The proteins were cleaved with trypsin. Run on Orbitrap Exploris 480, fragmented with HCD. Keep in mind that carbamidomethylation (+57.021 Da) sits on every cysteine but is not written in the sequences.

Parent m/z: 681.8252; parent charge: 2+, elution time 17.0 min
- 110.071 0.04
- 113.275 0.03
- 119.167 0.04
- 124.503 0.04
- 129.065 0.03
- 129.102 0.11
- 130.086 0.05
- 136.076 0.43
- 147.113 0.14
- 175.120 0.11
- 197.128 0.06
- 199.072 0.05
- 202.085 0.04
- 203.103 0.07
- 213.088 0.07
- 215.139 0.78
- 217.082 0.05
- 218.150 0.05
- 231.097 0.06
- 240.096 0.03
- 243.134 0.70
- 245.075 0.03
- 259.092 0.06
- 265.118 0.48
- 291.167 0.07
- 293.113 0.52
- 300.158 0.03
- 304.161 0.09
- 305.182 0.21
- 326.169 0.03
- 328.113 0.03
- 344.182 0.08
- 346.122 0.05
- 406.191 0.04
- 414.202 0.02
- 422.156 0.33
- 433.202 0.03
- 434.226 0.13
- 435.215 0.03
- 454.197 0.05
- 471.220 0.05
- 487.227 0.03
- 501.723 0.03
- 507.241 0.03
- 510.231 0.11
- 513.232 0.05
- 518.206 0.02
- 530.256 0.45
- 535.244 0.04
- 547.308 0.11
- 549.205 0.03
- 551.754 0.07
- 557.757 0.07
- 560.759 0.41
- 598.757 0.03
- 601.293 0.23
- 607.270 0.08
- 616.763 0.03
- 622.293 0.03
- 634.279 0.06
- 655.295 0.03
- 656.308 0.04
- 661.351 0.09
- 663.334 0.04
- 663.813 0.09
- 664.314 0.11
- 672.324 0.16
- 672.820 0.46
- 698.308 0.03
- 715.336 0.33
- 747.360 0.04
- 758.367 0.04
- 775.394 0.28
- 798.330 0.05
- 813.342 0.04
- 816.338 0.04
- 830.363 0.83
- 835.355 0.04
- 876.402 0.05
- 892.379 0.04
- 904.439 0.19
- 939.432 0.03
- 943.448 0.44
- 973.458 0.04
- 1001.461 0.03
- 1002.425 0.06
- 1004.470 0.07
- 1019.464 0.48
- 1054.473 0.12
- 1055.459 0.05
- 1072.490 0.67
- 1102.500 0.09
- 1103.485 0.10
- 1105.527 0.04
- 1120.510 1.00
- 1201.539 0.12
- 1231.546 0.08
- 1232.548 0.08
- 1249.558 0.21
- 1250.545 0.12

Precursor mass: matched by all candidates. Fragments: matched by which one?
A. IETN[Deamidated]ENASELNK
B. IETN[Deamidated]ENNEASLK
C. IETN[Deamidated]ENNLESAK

C fits best.

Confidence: 99%
Peak identities:
| m/z | ion |
|---|---|
| 129.102 | y1-H2O |
| 130.086 | y1-NH3 |
| 147.113 | y1 |
| 199.072 | int(TN[Deamidated]-H2O) |
| 203.103 | int(ET-CO) |
| 213.088 | int(ET-H2O) |
| 215.139 | a2 |
| 217.082 | int(TN[Deamidated]) |
| 218.150 | y2 |
| 231.097 | int(ET) |
| 243.134 | b2 |
| 245.075 | int(N[Deamidated]E) |
| 305.182 | y3 |
| 326.169 | b3-H2O |
| 328.113 | int(ETN[Deamidated]-H2O) |
| 344.182 | b3 |
| 346.122 | int(ETN[Deamidated]) |
| 434.226 | y4 |
| 471.220 | int(ENNL) |
| 501.723 | y9-NH3²⁺ |
| 510.231 | y9²⁺ |
| 547.308 | y5 |
| 551.754 | y10-H2O²⁺ |
| 560.759 | y10²⁺ |
| 616.763 | y11-NH3²⁺ |
| 661.351 | y6 |
| 672.820 | prec-H2O²⁺ |
| 758.367 | y7-NH3 |
| 775.394 | y7 |
| 798.330 | b7-H2O |
| 816.338 | b7 |
| 904.439 | y8 |
| 1001.461 | y9-H2O |
| 1019.464 | y9 |
| 1102.500 | y10-H2O |
| 1103.485 | y10-NH3 |
| 1120.510 | y10 |
| 1231.546 | y11-H2O |
| 1232.548 | y11-H2O+i |
| 1249.558 | y11 |